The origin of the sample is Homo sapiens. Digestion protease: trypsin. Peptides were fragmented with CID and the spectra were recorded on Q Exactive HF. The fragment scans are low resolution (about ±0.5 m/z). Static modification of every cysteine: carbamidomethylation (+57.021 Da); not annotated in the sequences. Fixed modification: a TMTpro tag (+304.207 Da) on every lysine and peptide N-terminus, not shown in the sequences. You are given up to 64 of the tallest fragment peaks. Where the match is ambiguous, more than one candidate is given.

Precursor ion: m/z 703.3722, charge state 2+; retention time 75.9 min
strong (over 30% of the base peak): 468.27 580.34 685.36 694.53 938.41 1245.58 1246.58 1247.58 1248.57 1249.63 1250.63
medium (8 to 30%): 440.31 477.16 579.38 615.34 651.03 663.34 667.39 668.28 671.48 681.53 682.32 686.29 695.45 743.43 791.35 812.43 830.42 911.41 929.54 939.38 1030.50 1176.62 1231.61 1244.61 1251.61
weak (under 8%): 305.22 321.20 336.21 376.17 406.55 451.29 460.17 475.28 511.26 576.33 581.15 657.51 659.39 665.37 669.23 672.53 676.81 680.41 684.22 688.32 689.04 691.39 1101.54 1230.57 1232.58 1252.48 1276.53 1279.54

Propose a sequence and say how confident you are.
YFQSVTSNR
Probability correct: 99%

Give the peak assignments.
y3 = 376.17; a1 = 440.31; y4-NH3 = 460.17; b1 = 468.27; y4 = 477.16; y5 = 576.33; b2 = 615.34; y6 = 663.34; prec-H2O^2 = 694.53; b3 = 743.43; y7 = 791.35; b4-H2O = 812.43; b4 = 830.42; b5-H2O = 911.41; b5 = 929.54; y8 = 938.41; y8 M+1 = 939.38; b6 = 1030.50; b8 = 1231.61; b8 M+1 = 1232.58